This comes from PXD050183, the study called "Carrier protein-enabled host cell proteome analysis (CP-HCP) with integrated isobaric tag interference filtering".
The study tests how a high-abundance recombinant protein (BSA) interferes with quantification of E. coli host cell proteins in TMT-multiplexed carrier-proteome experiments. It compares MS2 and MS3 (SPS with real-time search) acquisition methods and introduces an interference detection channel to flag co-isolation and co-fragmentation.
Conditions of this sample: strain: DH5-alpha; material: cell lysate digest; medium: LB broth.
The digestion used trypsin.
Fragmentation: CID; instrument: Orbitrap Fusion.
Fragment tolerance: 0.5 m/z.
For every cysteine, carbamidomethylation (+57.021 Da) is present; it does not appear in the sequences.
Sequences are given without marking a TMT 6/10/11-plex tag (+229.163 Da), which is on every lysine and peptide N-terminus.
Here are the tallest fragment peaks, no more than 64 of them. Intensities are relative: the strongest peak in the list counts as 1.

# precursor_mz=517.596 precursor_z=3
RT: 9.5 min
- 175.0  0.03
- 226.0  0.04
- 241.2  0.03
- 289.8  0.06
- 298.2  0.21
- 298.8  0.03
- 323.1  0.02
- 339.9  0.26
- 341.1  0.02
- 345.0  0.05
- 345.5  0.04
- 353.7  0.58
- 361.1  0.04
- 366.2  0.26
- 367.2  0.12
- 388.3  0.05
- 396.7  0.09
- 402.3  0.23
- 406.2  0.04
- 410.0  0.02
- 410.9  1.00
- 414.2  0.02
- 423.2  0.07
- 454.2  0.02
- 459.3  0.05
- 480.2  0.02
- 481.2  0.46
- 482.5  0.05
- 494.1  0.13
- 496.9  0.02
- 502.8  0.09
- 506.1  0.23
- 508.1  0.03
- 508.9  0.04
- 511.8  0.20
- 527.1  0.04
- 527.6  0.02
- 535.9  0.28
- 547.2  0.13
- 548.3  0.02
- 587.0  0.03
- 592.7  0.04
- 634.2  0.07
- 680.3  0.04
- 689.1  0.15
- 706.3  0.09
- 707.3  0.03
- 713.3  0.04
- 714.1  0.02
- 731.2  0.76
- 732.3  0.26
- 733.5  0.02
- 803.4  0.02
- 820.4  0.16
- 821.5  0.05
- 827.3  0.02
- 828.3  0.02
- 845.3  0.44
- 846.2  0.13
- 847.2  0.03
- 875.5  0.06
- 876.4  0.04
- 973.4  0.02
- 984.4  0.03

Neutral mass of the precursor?
Neutral mass: 1549.766 Da; formula: (m/z − 1.00728) × 3.

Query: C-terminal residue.
The residue is arginine (R).

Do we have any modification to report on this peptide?
No, none to report.

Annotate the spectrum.
175.0 y1+ +R, 361.1 y3+ +AD, 547.2 y4+ +W, 634.2 y5+ +S, 731.2 y6+ +P, 366.2 y6++, 845.3 y7+ +N, 423.2 y7++, 973.4 y8+ +Q, 535.9 y9++ +P, 592.7 y10++ +N, 481.2 b2+ +HN, 241.2 b2++, 289.8 b3++ +P, 706.3 b4+ +Q, 353.7 b4++, 820.4 b5+ +N, 410.9 b5++, 459.3 b6++ +P, 502.8 b7++ +S, 689.1 b10++ +WAD, 713.3 y6-H2O+, 494.1 b7-H2O++ or b7-NH3++, 511.8 prec-H2O+++, 548.3 y4+ M+1, 707.3 b4+ M+1, 714.1 y6-H2O+ M+1, 732.3 y6+ M+1, 821.5 b5+ M+1, 846.2 y7+ M+1

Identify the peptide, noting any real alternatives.
HNPQNPSWADR
ID confidence: 99%
Not ruled out: -

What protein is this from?
Transketolase 1 (tktA, P27302), residues 47 to 57.

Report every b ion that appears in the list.
b2, b3, b4, b5, b6, b7 and b10.